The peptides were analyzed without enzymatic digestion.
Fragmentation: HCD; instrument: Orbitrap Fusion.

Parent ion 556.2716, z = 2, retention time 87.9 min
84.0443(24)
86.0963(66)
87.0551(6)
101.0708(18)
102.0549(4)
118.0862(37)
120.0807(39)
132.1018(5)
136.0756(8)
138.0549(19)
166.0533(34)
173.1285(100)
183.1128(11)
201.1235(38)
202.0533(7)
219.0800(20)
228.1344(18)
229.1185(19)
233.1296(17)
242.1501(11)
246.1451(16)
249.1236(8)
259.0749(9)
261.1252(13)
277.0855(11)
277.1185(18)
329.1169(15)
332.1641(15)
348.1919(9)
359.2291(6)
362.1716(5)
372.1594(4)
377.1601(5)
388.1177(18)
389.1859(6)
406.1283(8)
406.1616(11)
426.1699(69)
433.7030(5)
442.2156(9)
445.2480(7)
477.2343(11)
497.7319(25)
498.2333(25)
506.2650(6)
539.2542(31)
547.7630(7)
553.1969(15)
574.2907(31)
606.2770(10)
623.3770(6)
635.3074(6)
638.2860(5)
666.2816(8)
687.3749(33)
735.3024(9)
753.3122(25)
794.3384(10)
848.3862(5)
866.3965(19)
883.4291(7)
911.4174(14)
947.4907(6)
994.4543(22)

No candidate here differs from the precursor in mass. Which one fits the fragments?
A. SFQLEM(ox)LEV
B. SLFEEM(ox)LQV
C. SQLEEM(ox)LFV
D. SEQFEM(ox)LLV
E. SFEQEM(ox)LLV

B, that is, SLFEEM(ox)LQV. Looking at matched b and y ions, we get 2 for A, 13 for B, 2 for C, 2 for D and 2 for E.

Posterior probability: 99%
Identified fragments: 173.1285 a2, 86.0963 imm. L/I, 120.0807 imm. F, 201.1235 b2, 118.0862 y1, 753.3122 b6, 84.0443 imm. E-H2O, 994.4543 b8, 229.1185 y2-NH3, 866.3965 b7, 277.1185 int(FE), 101.0708 imm. Q, 388.1177 int(EEM(ox)-H2O), 228.1344 y2-H2O, 233.1296 int(M(ox)L-CO), 246.1451 y2, 553.1969 int(FEEM(ox)), 911.4174 y7, 261.1252 int(M(ox)L), 277.0855 int(EM(ox)), 406.1616 int(FEE), 477.2343 b4, 242.1501 int(LQ), 183.1128 b2-H2O, 606.2770 b5, 735.3024 b6-H2O, 259.0749 int(EM(ox)-H2O), 348.1919 b3, 406.1283 int(EEM(ox)), 249.1236 int(FE-CO), 547.7630 p-NH3^2, 359.2291 y3, 389.1859 int(M(ox)LQ), 635.3074 y5, 506.2650 y4, 848.3862 b7-H2O, 102.0549 imm. E